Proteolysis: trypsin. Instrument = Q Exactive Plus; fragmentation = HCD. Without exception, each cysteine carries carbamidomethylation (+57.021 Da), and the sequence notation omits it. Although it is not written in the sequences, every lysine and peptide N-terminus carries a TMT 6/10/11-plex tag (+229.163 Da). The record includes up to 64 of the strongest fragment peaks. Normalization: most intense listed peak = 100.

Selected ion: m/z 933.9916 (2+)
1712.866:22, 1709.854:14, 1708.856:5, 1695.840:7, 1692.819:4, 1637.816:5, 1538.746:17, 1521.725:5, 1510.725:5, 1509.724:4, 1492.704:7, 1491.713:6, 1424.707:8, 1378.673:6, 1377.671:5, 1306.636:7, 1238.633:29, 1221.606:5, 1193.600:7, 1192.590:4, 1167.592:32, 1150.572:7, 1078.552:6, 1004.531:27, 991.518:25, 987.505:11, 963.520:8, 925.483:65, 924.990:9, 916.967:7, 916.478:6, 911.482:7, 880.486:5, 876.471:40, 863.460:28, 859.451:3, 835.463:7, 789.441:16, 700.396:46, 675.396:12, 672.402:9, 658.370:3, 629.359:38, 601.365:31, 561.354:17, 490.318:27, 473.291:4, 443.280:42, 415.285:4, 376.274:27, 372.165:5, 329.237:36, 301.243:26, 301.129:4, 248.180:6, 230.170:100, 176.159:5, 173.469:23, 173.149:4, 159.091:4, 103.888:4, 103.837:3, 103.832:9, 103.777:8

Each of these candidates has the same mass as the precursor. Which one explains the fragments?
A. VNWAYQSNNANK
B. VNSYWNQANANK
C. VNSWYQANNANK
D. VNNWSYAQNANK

A, sequence VNWAYQSNNANK. Totals of matched b and y ions: 22 for A, 12 for B, 14 for C and 12 for D.

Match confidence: 0.99
Ion assignments: 159.091 immonium W | 230.170 cleaved tag | 301.129 internal-NW | 301.243 a1 | 329.237 b1 | 372.165 internal-NWA | 376.274 y1 | 415.285 a2 | 443.280 b2 | 473.291 y2-NH3 | 490.318 y2 | 561.354 y3 | 601.365 a3 | 629.359 b3 | 658.370 y4-NH3 | 672.402 a4 | 675.396 y4 | 700.396 b4 | 789.441 y5 | 835.463 a5 | 859.451 y6-NH3 | 863.460 b5 | 876.471 y6 | 924.990 parent-H2O²⁺ | 925.483 parent-NH3²⁺ | 963.520 a6 | 987.505 y7-NH3 | 991.518 b6 | 1004.531 y7 | 1078.552 b7 | 1150.572 y8-NH3 | 1167.592 y8 | 1192.590 b8 | 1221.606 y9-NH3 | 1238.633 y9 | 1306.636 b9 | 1377.671 b10 | 1378.673 b10 M+1 | 1424.707 y10 | 1491.713 b11 | 1492.704 b11 M+1 | 1521.725 y11-NH3 | 1538.746 y11